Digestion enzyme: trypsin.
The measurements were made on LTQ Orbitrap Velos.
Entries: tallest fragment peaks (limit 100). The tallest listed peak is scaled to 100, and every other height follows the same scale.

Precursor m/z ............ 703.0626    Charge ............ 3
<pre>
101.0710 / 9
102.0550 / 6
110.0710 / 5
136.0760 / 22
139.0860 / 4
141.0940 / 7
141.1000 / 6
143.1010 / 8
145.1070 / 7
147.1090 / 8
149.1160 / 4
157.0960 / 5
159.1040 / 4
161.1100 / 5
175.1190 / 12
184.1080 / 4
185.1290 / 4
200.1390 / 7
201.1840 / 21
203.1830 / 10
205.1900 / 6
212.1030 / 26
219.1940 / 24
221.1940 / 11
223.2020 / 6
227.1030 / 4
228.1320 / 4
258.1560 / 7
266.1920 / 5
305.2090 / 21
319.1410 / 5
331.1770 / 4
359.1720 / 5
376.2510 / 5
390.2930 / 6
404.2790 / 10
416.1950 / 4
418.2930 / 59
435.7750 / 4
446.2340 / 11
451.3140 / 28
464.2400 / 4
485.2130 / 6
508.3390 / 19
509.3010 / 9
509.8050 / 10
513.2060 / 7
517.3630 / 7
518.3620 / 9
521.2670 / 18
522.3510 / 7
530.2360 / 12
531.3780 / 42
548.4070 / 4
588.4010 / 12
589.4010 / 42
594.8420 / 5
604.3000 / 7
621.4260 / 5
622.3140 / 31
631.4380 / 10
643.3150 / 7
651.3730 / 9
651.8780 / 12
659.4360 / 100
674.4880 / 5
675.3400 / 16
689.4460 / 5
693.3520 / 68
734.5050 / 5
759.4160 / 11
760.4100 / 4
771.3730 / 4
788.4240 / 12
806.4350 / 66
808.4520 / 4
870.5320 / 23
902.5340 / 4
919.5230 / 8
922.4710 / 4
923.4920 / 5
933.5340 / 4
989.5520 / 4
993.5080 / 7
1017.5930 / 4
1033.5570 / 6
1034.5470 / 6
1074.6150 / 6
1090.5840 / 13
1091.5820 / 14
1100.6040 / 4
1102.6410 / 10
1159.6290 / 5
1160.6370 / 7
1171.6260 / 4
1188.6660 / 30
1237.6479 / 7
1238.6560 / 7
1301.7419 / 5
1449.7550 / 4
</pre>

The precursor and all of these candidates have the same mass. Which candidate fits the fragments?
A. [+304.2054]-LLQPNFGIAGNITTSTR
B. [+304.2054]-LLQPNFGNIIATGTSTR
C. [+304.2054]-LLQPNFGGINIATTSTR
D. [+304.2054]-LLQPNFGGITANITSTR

Answer: B

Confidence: 0.99
Annotation:
- 175.1190: y1
- 464.2400: y4
- 521.2670: y5
- 622.3140: y6
- 693.3520: y7
- 806.4350: y8
- 919.5230: y9
- 1033.5570: y10
- 1090.5840: y11
- 1237.6479: y12
- 418.2930: b1
- 531.3780: b2
- 659.4360: b3
- 870.5320: b5
- 1017.5930: b6
- 1074.6150: b7
- 1188.6660: b8
- 1301.7419: b9
- 258.1560: y2-H2O
- 446.2340: y4-H2O
- 604.3000: y6-H2O
- 675.3400: y7-H2O
- 788.4240: y8-H2O
- 1171.6260: b8-NH3
- 631.4380: a3
- 184.1080: internal PN-CO
- 185.1290: internal IA
- 200.1390: internal NI-CO
- 212.1030: internal PN
- 228.1320: internal NI
- 319.1410: internal NFG
- 359.1720: internal PNF
- 530.2360: internal PNFGN
- 643.3150: internal PNFGNI
- 101.0710: imm. Q
- 305.2090: whole tag
- 1091.5820: y11 13C
- 1238.6560: y12 13C